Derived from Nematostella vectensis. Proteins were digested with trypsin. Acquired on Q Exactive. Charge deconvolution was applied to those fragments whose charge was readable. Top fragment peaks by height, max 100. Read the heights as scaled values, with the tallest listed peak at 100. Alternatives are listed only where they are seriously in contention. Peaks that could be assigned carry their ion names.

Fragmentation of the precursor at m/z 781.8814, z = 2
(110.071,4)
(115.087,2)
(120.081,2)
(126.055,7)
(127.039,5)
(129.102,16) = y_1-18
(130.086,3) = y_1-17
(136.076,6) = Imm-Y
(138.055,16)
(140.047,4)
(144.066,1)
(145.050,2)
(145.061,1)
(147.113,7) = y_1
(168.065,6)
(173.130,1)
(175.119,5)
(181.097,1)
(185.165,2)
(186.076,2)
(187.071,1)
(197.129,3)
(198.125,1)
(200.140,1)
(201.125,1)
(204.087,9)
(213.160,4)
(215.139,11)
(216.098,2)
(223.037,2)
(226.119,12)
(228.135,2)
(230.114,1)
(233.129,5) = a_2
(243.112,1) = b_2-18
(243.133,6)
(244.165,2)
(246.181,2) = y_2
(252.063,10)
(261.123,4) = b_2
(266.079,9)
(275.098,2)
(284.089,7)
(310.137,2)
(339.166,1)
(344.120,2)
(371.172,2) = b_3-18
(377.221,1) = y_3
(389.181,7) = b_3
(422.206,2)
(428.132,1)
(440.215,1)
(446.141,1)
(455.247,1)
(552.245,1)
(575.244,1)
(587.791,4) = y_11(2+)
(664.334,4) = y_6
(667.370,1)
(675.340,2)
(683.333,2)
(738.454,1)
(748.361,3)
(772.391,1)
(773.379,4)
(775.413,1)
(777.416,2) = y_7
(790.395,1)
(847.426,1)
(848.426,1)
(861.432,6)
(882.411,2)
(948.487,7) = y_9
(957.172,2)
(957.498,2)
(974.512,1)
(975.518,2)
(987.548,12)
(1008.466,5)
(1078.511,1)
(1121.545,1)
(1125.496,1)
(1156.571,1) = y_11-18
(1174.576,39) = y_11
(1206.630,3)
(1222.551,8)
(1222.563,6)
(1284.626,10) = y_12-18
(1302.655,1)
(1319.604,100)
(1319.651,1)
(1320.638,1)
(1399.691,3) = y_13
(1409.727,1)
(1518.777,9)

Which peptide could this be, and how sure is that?
YPQPEGNLGETMVK
Certainty: very strong, 99%

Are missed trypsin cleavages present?
There are none.

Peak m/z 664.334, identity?
That peak, m/z 664.334, is y_6: the last 6 residues (GETMVK), charge 1+.